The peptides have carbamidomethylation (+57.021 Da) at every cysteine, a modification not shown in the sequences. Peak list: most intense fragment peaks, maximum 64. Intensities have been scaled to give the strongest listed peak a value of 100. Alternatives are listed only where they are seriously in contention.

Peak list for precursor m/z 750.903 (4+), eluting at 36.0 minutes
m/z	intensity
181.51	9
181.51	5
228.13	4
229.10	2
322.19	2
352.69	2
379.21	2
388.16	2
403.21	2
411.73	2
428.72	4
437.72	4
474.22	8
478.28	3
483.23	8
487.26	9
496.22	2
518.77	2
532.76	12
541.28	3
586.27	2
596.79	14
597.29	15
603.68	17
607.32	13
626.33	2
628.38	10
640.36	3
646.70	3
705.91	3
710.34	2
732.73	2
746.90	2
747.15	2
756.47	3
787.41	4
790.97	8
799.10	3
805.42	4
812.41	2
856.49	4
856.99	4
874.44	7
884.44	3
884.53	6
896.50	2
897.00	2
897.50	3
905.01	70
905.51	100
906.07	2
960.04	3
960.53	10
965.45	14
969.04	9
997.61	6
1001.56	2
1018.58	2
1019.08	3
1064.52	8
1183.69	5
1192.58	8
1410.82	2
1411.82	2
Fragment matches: y(16)++ 13C = 905.51 | y(16)++ = 905.01 | y(16)+++ = 603.68 | b(11)++ 13C = 597.29 | b(9) = 965.45 | b(11)++ = 596.79 | b(6) = 607.32 | b(10)++ = 532.76 | y(6) = 628.38 | y(17)-NH3++ = 960.53 | y(17)++ = 969.04 | b(11) = 1192.58 | b(9)-H2O++ = 474.22 | b(10) = 1064.52 | y(14)++ = 790.97 | b(9)++ = 483.23 | y(8) = 884.53 | y(9) = 997.61 | y(10) = 1183.69 | y(15)++ 13C = 856.99 | internal-VQ = 228.13 | b(8)-H2O = 787.41 | b(8) = 805.42 | y(15)++ = 856.49 | y(18)++ 13C = 1019.08 | y(16)-NH3++ 13C2 = 897.50 | y(17)-H2O++ = 960.04 | b(5) = 478.28 | y(12)++ = 705.91 | y(7) = 756.47 | internal-PTCVQ = 586.27 | y(16)-NH3++ 13C = 897.00 | b(8)++ = 403.21 | b(4) = 379.21 | b(3) = 322.19 | y(18)++ = 1018.58 | y(16)-NH3++ = 896.50 | internal-PM = 229.10 | y(12) 13C = 1411.82 | b(7)++ = 352.69 | y(12) = 1410.82 | internal-PMGLNL = 626.33 | internal-CVQ = 388.16 | y(19)+++ = 732.73
Top hit: ALHGVEPTCVQPMGLNLWIQKPVGLSR
Probability correct: 99%
Elemental formula: C134H218N38O36S2
Monoisotopic mass: 2999.5837 Da
Share of listed intensity explained: 85%
Bond coverage: 17 of 26
Protein match: Tubulin--tyrosine ligase-like protein 9 (CHLRE_06g300250v5, A0A2K3DQX8)
Protein's organism: Chlamydomonas reinhardtii
Precursor neutral mass: 2999.583 Da

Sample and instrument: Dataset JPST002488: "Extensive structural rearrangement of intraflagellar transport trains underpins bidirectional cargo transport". The sample was taken from Chlamydomonas reinhardtii. Conditions of this sample: strain: CC-4422 (dhc1b-3, mt+); genotype: dhc1b-3 temperature-sensitive dynein-2 heavy chain mutant; material: cilia; treatment: 34 °C for 10 hours, in situ DSSO cross-linking; medium: Tris-acetate-phosphate (TAP); extract: DSSO cross-linked peptides, size exclusion chromatography fraction; fraction: SEC A4. Peptides were generated by digestion with trypsin. Tandem mass spectra were obtained on Orbitrap Eclipse.